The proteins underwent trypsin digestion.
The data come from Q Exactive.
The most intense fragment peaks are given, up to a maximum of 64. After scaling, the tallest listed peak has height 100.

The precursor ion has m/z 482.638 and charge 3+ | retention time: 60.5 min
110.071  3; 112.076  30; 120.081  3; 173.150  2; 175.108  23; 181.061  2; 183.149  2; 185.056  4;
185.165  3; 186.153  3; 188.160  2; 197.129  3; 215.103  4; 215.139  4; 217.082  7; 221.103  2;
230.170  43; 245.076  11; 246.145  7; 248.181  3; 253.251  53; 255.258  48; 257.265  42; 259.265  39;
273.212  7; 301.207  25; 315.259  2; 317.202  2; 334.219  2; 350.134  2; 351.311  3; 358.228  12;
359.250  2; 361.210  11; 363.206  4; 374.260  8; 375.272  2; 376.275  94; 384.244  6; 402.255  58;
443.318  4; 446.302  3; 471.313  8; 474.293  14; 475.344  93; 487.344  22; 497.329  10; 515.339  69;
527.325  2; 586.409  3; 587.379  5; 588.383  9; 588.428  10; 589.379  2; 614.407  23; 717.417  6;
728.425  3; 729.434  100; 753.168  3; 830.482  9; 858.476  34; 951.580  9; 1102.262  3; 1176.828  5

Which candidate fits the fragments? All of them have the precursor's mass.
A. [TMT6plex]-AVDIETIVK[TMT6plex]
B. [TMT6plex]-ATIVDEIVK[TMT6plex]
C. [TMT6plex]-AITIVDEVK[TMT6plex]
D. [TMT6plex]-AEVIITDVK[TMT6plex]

B - [TMT6plex]-ATIVDEIVK[TMT6plex]. Count the b and y ions that match: 5 for A, 9 for B, 4 for C and 3 for D.

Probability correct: 0.99
Annotation:
internal-TI-H2O	197.13
internal-VD	215.10
internal-TI	215.14
internal-DE-CO	217.08
intact tag	230.17
internal-DE	245.08
a1	273.21
b1	301.21
y1-NH3	359.25
a2	374.26
y1	376.28
b2-H2O	384.24
b2	402.26
y2	475.34
a3	487.34
b3-H2O	497.33
b3	515.34
a4	586.41
y3	588.43
b4	614.41
b5	729.43
a6	830.48
b6	858.48